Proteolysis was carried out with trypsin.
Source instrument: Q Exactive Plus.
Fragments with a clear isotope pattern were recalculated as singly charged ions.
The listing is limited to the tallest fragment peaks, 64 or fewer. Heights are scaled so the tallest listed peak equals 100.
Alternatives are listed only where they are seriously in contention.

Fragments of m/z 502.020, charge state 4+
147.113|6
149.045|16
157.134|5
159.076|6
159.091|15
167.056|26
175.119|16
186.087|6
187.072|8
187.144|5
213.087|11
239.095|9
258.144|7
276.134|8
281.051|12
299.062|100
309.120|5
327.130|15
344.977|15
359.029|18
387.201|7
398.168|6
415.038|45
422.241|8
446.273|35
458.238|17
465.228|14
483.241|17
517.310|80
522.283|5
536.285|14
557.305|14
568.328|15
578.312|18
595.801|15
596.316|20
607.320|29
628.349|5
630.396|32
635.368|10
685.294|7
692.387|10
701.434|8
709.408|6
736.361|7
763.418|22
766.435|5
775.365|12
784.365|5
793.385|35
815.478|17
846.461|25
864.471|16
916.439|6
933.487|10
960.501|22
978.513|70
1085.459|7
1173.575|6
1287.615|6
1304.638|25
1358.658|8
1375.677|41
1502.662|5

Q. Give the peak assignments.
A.
* 175.119 = y1+ +R
* 446.273 = y4+ +GTL
* 517.310 = y5+ +A
* 630.396 = y6+ +L
* 701.434 = y7+ +A
* 815.478 = y8+ +N
* 522.283 = b4+
* 635.368 = b5+ +L
* 692.387 = b6+ +G
* 763.418 = b7+ +A
* 864.471 = b8+ +T
* 978.513 = b9+ +N
* 595.801 = b11++ +PD
* 1304.638 = b12+ +N
* 1375.677 = b13+ +A
* 846.461 = b8-H2O+
* 960.501 = b9-H2O+
* 1173.575 = b11-NH3+
* 1287.615 = b12-NH3+
* 1358.658 = b13-NH3+
* 159.076 = int(GT)
* 186.087 = int(NA)
* 213.087 = int(PD)
* 327.130 = int(NPD)
* 398.168 = int(PDNA)

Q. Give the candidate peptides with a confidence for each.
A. HRDLLGATNPDNALAGTLR
Probability: 99%

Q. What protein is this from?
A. Nucleoside diphosphate kinase (ndk, A0A4Q2ECW4), residues 86 to 104.

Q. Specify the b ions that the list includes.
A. b4, b5, b6, b7, b8, b9, b11, b12 and b13.

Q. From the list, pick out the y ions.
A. y1, y4, y5, y6, y7 and y8.